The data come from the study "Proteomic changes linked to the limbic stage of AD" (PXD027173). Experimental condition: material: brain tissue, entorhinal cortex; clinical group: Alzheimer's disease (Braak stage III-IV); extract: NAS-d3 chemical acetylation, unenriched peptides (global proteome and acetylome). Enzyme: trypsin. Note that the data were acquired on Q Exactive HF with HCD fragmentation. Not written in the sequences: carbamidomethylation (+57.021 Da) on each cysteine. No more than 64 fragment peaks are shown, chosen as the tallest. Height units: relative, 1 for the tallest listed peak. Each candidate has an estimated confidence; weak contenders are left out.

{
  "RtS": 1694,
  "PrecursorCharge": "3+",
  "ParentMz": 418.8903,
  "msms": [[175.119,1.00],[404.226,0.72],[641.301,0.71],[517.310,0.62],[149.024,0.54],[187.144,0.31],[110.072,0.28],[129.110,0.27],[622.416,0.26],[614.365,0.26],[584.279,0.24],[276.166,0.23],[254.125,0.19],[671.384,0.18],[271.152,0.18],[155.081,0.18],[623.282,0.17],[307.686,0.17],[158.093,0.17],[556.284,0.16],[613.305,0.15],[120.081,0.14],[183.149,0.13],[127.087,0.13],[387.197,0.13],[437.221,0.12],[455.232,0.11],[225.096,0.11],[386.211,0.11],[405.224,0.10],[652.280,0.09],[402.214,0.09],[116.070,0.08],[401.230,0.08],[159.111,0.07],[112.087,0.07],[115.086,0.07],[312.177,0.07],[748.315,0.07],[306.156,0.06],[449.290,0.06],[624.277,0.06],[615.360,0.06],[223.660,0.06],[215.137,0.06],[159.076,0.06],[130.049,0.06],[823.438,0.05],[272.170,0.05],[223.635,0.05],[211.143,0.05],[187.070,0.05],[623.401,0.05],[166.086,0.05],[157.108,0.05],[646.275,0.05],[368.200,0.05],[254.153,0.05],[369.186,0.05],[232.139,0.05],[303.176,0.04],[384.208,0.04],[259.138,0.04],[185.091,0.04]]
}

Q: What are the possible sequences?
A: NRPSEGPLQTR
Assignment confidence: firm
Other contenders: nothing close

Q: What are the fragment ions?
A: 175.119 = y1, 276.166 = y2, 404.226 = y3, 517.310 = y4, 614.365 = y5, 307.686 = y5(2+), 671.384 = y6, 271.152 = b2, 368.200 = b3, 455.232 = b4, 584.279 = b5, 641.301 = b6, 157.108 = y1-H2O, 158.093 = y1-NH3, 259.138 = y2-NH3, 386.211 = y3-H2O, 387.197 = y3-NH3, 254.125 = b2-NH3, 624.277 = b6-NH3, 556.284 = a5, 613.305 = a6, 127.087 = int(GP-CO), 155.081 = int(GP), 159.076 = int(EG-CO), 183.149 = int(PL-CO), 185.091 = int(PS), 187.070 = int(EG), 211.143 = int(PL), 112.087 = imm. R-NH3

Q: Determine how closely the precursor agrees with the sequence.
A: The calculated value is m/z 418.8898, and the resulting error is +1.1 ppm.

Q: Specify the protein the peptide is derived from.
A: Clathrin heavy chain 1 (CLTC, Q00610), residues 573 to 583.

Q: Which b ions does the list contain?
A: b2, b3, b4, b5 and b6.